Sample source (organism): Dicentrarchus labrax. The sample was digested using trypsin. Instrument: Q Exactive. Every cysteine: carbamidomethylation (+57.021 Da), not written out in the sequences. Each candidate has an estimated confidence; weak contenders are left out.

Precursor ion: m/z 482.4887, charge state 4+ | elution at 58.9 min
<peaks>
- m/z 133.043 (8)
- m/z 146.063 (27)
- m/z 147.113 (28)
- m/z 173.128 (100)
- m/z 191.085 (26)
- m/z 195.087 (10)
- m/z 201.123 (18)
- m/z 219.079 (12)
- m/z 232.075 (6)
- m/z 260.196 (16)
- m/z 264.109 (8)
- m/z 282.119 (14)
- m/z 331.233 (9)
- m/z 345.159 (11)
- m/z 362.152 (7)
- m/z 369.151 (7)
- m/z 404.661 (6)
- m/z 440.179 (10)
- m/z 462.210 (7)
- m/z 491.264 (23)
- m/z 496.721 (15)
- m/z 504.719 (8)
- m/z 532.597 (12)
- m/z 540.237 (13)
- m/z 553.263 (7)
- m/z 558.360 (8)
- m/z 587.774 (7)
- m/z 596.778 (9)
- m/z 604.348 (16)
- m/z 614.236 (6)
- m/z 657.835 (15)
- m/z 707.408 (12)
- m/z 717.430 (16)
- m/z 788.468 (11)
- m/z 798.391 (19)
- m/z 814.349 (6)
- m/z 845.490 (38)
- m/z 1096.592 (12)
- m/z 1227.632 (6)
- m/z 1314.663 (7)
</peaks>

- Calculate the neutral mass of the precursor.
  1925.926 Da, i.e. (m/z − 1.00728) × 4.

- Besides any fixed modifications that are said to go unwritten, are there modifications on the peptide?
  Nope.

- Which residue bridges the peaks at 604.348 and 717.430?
  Delta = 113.082; match: leucine or isoleucine (L/I) (residue mass 113.084).

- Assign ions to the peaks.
  173.128 = internal SI-28; 845.490 = y8; 147.113 = y1; 191.085 = a2; 491.264 = y4; 798.391 = y16^2; 201.123 = internal SI; 717.430 = y6; 260.196 = y2; 604.348 = y5; 657.835 = y13^2; 282.119 = internal SGH; 532.597 = y16^3; 219.079 = b2; 1096.592 = y11; 345.159 = internal ICA; 788.468 = y7; 195.087 = internal GH; 331.233 = y3; 133.043 = C(cam) immonium; 264.109 = internal SGH-18; 369.151 = internal SGHS; 1314.663 = y13; 232.075 = internal CA; 1227.632 = y12

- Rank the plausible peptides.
  MSISGHSMGGHGALICALK (confidence 99%)

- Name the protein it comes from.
  S-formylglutathione hydrolase (esd, A0A8P4K8E5), residues 155 to 173.

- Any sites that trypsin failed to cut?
  Missed sites: 0.